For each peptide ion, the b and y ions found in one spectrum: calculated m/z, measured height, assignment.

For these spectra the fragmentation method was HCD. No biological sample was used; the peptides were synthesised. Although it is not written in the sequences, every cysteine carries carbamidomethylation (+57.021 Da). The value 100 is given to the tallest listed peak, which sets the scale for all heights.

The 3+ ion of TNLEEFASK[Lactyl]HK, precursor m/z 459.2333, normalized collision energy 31
142.589 2 y2 2+
147.113 80 y1
216.098 100 b2
242.648 2 y3 2+
286.164 16 y4 2+
321.682 24 y5 2+
329.182 14 b3
395.216 48 y6 2+
458.225 8 b4
459.738 60 y7 2+
484.288 32 y3
524.259 45 y8 2+
571.320 94 y4
580.801 60 y9 2+
587.267 2 b5
637.822 17 y10 2+
642.357 84 y5
789.425 68 y6
892.405 1 b8
918.468 65 y7
1047.510 18 y8

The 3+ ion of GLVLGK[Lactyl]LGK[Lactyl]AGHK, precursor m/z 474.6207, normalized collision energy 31
147.113 15 y1
171.113 85 b2
270.181 44 b3
284.172 10 y2
306.677 1 y5 2+
335.188 4 y6 2+
341.193 20 y3
383.265 1 b4
391.730 12 y7 2+
412.230 21 y4
440.287 1 b5
491.788 26 y8 2+
520.298 100 y9 2+
541.334 1 b10 2+
569.845 1 b11 2+
576.840 89 y10 2+
612.346 9 y5
626.375 32 y11 2+
640.403 1 b6
669.368 89 y6
753.487 1 b7
782.452 80 y7
810.508 1 b8
982.568 6 y8
1039.589 32 y9
1152.674 2 y10

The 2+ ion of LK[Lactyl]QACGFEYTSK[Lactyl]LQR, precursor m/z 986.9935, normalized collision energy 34
175.119 50 y1
303.178 9 y2
314.207 87 b2
416.262 21 y3
442.266 42 b3
513.303 17 b4
616.378 10 y4
703.410 27 y5
804.457 41 y6
967.521 55 y7
1096.563 52 y8
1243.632 25 y9
1300.653 100 y10

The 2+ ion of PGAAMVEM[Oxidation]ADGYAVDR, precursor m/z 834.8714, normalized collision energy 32
155.081 42 b2
175.119 90 y1
226.119 76 b3
290.146 11 y2
297.156 100 b4
389.214 6 y3
428.196 78 b5
460.251 17 y4
507.221 1 y9 2+
527.265 19 b6
621.277 5 y11 2+
623.315 6 y5
656.307 15 b7
680.336 65 y6
795.363 19 y7
866.400 36 y8
989.407 1 b10
1013.436 20 y9
1142.478 34 y10
1241.547 30 y11
1280.529 2 b13
1372.587 8 y12
1443.624 1 y13
1494.624 4 b15
1571.683 1 y15

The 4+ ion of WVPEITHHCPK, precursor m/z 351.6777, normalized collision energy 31
122.586 1 y2 2+
147.113 81 y1
202.602 6 y3 2+
244.166 74 y2
260.459 12 y6 3+
271.131 58 y4 2+
286.155 97 b2
298.153 2 y7 3+
334.171 22 b8 3+
339.661 59 y5 2+
341.168 25 y8 3+
373.519 19 y9 3+
383.208 29 b3
390.185 100 y6 2+
404.196 51 y3
446.727 36 y7 2+
511.248 16 y8 2+
512.250 54 b4
541.255 93 y4
559.774 10 y9 2+
609.308 1 y10 2+
625.334 3 b5
629.295 1 b10 2+
678.314 15 y5
779.362 18 y6
892.446 1 y7

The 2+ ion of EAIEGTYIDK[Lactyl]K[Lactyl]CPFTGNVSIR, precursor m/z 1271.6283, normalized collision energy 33
175.119 15 y1
201.087 16 b2
288.203 5 y2
314.171 5 b3
375.235 20 y3
443.214 3 b4
474.303 8 y4
500.235 2 b5
588.346 4 y5
601.283 2 b6
645.368 24 y6
746.416 17 y7
764.346 6 b7
877.430 2 b8
893.484 4 y8
990.537 100 y9

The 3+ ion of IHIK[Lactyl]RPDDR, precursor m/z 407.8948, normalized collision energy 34
175.119 88 y1
251.150 47 b2
251.616 6 y4 2+
290.146 100 y2
405.173 5 y3
429.725 36 y6 2+
486.267 96 y7 2+
502.226 26 y4
554.797 32 y8 2+